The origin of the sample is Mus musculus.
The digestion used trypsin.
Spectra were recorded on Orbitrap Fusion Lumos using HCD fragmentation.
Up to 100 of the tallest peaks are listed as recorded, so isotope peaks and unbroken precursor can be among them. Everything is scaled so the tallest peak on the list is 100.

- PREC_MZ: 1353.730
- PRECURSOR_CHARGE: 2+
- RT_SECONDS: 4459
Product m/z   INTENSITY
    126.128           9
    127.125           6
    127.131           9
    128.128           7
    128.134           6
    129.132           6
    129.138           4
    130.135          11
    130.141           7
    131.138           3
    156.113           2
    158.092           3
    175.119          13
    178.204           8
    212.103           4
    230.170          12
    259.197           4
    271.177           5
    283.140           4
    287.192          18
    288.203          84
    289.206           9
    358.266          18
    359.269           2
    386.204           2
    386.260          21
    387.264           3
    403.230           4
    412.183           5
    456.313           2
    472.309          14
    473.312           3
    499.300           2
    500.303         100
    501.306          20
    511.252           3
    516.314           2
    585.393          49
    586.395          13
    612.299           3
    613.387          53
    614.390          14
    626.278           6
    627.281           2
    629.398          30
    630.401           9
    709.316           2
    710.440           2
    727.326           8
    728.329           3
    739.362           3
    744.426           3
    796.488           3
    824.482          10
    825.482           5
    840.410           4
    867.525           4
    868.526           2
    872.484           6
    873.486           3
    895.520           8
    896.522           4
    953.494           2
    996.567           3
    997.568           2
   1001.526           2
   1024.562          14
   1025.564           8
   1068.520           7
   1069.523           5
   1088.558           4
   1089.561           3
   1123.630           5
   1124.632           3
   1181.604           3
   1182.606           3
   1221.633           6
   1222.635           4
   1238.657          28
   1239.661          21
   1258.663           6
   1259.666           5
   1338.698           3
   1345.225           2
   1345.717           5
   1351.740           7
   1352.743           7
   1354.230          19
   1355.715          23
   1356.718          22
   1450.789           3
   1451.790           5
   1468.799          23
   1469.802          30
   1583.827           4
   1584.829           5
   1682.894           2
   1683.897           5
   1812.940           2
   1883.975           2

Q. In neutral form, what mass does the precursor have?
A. M = (m/z − 1.00728) × 2 = 2705.445 Da.

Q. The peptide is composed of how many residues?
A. It contains 23 residues.

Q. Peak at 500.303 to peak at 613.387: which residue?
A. Measured gap 113.084 versus residue mass 113.084: a match to leucine or isoleucine (L/I).

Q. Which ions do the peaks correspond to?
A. [(175.119, "y1"), (288.203, "y2"), (403.230, "y3"), (516.314, "y4"), (629.398, "y5"), (744.426, "y6"), (872.484, "y7"), (1001.526, "y8"), (1088.558, "y9"), (1258.663, "y11"), (1355.715, "y12"), (1468.799, "y13"), (1583.827, "y14"), (1682.894, "y15"), (287.192, "b1"), (386.260, "b2"), (500.303, "b3"), (613.387, "b4"), (710.440, "b5"), (824.482, "b6"), (895.520, "b7"), (1024.562, "b8"), (1123.630, "b9"), (1238.657, "b10"), (1351.740, "b11"), (158.092, "y1-NH3"), (271.177, "y2-NH3"), (386.204, "y3-NH3"), (1338.698, "y12-NH3"), (1450.789, "y13-H2O"), (1221.633, "b10-NH3"), (259.197, "a1"), (358.266, "a2"), (472.309, "a3"), (585.393, "a4"), (796.488, "a6"), (867.525, "a7"), (996.567, "a8"), (1345.225, "precursor-NH3²⁺"), (212.103, "internal-PN"), (283.140, "internal-PNA"), (412.183, "internal-PNAE"), (511.252, "internal-PNAEV"), (612.299, "internal-PGLSEQ"), (626.278, "internal-PNAEVD"), (230.170, "tag ion"), (126.128, "tag reporter"), (127.125, "tag reporter"), (127.131, "tag reporter"), (128.128, "tag reporter"), (128.134, "tag reporter"), (129.132, "tag reporter"), (129.138, "tag reporter"), (130.135, "tag reporter"), (130.141, "tag reporter"), (131.138, "tag reporter"), (289.206, "y2 isotope"), (359.269, "a2 isotope"), (387.264, "b2 isotope"), (473.312, "a3 isotope"), (501.306, "b3 isotope"), (586.395, "a4 isotope"), (614.390, "b4 isotope"), (627.281, "internal-PNAEVD isotope"), (630.401, "y5 isotope"), (825.482, "b6 isotope"), (868.526, "a7 isotope"), (873.486, "y7 isotope"), (896.522, "b7 isotope"), (997.568, "a8 isotope"), (1025.564, "b8 isotope"), (1089.561, "y9 isotope"), (1124.632, "b9 isotope"), (1222.635, "b10-NH3 isotope"), (1239.661, "b10 isotope"), (1259.666, "y11 isotope"), (1345.717, "precursor-NH3²⁺ isotope"), (1352.743, "b11 isotope"), (1356.718, "y12 isotope"), (1469.802, "y13 isotope"), (1584.829, "y14 isotope"), (1683.897, "y15 isotope")]

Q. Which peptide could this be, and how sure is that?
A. {"(tmt)-GVNLPNAEVDLPGLSEQDLLDLR": "99%"}

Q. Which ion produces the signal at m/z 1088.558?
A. m/z 1088.558 is due to y9, that is, the last 9 residues (SEQDLLDLR), charge 1+.

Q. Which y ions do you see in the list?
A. y1, y2, y3, y4, y5, y6, y7, y8, y9, y11, y12, y13, y14 and y15.

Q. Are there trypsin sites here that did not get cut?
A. Zero missed sites.